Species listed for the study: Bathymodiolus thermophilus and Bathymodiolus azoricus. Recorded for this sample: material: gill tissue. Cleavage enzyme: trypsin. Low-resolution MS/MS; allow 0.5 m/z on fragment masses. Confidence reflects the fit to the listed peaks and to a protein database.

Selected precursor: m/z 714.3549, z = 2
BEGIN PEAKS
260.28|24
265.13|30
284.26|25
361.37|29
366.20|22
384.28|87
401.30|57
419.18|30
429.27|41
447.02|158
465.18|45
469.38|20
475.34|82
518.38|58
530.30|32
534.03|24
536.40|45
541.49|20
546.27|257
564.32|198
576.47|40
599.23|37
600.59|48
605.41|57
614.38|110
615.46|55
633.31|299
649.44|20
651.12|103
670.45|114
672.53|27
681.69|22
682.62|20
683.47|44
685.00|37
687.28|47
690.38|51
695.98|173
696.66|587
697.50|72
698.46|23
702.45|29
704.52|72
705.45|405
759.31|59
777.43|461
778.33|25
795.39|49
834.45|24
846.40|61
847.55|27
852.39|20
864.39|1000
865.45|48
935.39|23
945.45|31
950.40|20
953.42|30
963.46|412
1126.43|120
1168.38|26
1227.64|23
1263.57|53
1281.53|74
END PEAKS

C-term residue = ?
Residue: lysine (K).

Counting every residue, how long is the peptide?
The peptide has 14 residues.

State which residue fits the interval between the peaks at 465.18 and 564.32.
gap=99.14; residue=valine (V); residue mass=99.07

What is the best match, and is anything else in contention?
EATYVSGSGTNTLK (0.99)

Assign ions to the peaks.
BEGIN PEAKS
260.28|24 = y2
265.13|30 = n/a
284.26|25 = n/a
361.37|29 = n/a
366.20|22 = n/a
384.28|87 = n/a
401.30|57 = n/a
419.18|30 = n/a
429.27|41 = n/a
447.02|158 = b4-H2O
465.18|45 = b4
469.38|20 = n/a
475.34|82 = y4
518.38|58 = n/a
530.30|32 = n/a
534.03|24 = n/a
536.40|45 = n/a
541.49|20 = n/a
546.27|257 = b5-H2O
564.32|198 = b5
576.47|40 = y5
599.23|37 = n/a
600.59|48 = n/a
605.41|57 = n/a
614.38|110 = y12^2
615.46|55 = n/a
633.31|299 = y6 or b6-H2O
649.44|20 = n/a
651.12|103 = b6
670.45|114 = n/a
672.53|27 = n/a
681.69|22 = n/a
682.62|20 = n/a
683.47|44 = n/a
685.00|37 = n/a
687.28|47 = n/a
690.38|51 = b7-H2O
695.98|173 = n/a
696.66|587 = n/a
697.50|72 = n/a
698.46|23 = n/a
702.45|29 = y7-H2O
704.52|72 = n/a
705.45|405 = p-H2O^2
759.31|59 = y8-H2O
777.43|461 = y8
778.33|25 = y8 isotope
795.39|49 = b8
834.45|24 = b9-H2O
846.40|61 = y9-H2O
847.55|27 = y9-H2O isotope
852.39|20 = b9
864.39|1000 = y9
865.45|48 = y9 isotope
935.39|23 = b10-H2O
945.45|31 = y10-H2O
950.40|20 = n/a
953.42|30 = b10
963.46|412 = y10
1126.43|120 = y11
1168.38|26 = b12
1227.64|23 = y12
1263.57|53 = b13-H2O
1281.53|74 = n/a
END PEAKS